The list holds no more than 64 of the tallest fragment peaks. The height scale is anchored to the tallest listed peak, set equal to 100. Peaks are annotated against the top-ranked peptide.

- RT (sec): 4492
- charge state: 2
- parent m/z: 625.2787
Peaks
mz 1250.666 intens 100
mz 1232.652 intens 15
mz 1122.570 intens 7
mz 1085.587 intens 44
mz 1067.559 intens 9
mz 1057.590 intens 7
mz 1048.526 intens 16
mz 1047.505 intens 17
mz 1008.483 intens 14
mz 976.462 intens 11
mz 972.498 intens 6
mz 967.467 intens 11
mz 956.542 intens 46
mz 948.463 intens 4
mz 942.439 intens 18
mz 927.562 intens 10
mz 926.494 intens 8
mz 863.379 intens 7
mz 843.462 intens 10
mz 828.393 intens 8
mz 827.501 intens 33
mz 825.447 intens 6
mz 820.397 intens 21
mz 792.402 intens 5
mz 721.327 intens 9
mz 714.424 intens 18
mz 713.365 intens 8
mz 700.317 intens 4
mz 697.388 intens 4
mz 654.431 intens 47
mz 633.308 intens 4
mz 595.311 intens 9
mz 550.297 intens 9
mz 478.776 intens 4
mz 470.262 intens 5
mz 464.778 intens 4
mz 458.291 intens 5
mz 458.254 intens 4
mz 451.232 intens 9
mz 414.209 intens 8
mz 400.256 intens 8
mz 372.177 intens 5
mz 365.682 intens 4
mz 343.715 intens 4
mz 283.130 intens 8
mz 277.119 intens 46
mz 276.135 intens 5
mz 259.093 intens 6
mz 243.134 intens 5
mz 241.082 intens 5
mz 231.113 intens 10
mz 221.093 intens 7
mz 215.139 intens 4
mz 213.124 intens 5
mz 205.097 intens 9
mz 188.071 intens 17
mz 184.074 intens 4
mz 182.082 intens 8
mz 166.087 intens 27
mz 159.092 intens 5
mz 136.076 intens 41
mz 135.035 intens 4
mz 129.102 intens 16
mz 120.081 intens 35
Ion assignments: 166.087: y(1) +F; 451.232: y(3) +RE; 550.297: y(4) +V; 713.365: y(5) +Y; 828.393: y(6) +D; 942.439: y(7) +N; 277.119: y(2)-H2O; 120.081: Imm-F; 136.076: Imm-Y
Peptide call: GSYNDYVREF
Match confidence: 99%
Theoretical neutral mass: 1248.5411 Da
Mass error: +1.4 ppm
Backbone bonds with an ion: 6 of 9
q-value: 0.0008
Protein match: YTH domain-containing protein 1 (YTHDC1, Q96MU7)
Position in protein: 587-596
Organism: Homo sapiens
Observed mass: 1248.543 Da
Likely also present: KTKENILEEF [z=2] - 827.501: b(7); 956.542: b(8); 1085.587: b(9); 1122.570: y(9)

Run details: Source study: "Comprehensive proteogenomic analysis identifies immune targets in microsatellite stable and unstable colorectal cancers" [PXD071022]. The sample originates from Homo sapiens. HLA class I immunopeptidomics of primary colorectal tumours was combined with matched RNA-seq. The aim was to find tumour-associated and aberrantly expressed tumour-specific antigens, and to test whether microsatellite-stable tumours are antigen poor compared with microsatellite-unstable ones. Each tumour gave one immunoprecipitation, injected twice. Experimental condition: material: primary tumor tissue (colon); clinical group: colorectal adenocarcinoma; extract: HLA class I peptides (W6/32 immunoprecipitation). The peptides were measured without protease digestion. MS instrument: Orbitrap Ascend.